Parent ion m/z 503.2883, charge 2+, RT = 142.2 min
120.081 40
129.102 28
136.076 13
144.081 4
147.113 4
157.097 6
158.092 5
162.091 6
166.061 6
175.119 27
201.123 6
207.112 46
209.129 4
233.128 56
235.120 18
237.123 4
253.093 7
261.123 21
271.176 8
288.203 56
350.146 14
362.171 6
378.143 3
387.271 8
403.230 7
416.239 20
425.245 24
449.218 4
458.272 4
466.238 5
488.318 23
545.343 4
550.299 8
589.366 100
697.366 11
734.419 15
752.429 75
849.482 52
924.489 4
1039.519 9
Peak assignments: 175.119 y1; 288.203 y2; 387.271 y3; 488.318 y4; 589.366 y5; 752.429 y6; 849.482 y7; 425.245 y7²⁺; 157.097 b1; 158.092 y1-NH3; 271.176 y2-NH3; 734.419 y6-H2O; 416.239 y7-H2O²⁺; 129.102 a1; 201.123 internal TV; 233.128 internal PY-CO; 261.123 internal PY; 362.171 internal PYT; 136.076 immonium Y
Top hit: [+43.0058]-IPYTTVLR
Chance of being right: 99%
PTMs: carbamylation on the N-terminus
Theoretical neutral mass: 1004.5655 Da
Mass error: -3.4 ppm
Intensity explained: 72%
From protein: FACT complex subunit SSRP1 (SSRP1, Q08945)
Location: 234-241

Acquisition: The biological material was derived from Homo sapiens. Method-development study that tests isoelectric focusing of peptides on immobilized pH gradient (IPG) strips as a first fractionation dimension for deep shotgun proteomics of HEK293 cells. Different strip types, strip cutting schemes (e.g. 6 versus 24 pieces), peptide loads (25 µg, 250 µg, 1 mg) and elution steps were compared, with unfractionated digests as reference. Recorded for this sample: run type: fraction series; strain: HEK293; material: cells; dose: 250 µg peptide; fraction: 04. The digestion used trypsin. Tandem mass spectra were obtained by HCD.